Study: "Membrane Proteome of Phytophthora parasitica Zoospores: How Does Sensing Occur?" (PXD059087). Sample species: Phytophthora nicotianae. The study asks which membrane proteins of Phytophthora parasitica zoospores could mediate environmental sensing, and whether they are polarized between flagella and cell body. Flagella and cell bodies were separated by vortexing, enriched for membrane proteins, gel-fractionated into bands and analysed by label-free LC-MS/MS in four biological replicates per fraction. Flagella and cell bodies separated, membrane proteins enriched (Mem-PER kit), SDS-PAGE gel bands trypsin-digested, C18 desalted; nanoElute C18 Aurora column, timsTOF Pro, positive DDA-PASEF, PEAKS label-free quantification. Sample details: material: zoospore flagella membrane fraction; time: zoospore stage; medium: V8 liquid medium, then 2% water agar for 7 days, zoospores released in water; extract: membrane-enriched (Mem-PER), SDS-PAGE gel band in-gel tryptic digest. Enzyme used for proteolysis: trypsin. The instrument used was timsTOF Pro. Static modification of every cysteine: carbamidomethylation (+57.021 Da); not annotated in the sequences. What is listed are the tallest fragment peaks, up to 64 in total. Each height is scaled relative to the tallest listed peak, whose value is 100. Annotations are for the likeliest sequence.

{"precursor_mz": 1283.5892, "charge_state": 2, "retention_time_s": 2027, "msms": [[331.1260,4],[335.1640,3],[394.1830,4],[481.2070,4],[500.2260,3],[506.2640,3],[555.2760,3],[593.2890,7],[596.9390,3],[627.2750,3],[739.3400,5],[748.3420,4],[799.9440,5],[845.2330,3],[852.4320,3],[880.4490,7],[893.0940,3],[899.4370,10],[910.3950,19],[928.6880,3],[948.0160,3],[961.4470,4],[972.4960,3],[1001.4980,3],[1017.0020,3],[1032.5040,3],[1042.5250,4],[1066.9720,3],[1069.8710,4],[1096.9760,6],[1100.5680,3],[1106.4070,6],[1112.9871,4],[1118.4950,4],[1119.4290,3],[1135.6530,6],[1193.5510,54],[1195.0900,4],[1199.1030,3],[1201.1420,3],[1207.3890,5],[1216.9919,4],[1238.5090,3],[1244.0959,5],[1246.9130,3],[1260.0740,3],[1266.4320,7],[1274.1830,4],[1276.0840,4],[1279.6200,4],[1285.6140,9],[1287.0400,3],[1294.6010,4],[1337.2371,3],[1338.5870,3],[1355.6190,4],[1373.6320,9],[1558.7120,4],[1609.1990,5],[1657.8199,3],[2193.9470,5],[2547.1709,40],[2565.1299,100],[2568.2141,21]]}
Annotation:
1193.5510: y12+
910.3950: y9+
1373.6320: b13+
1355.6190: b13-H2O+
1294.6010: y13+
331.1260: y3-NH3+
481.2070: b4-H2O+
506.2640: TYQL internal
627.2750: b5+
ID: FSTYQLSATEGSTPSVGDGVSFNTN [tentative, 60%]
Neutral mass: 2565.164 Da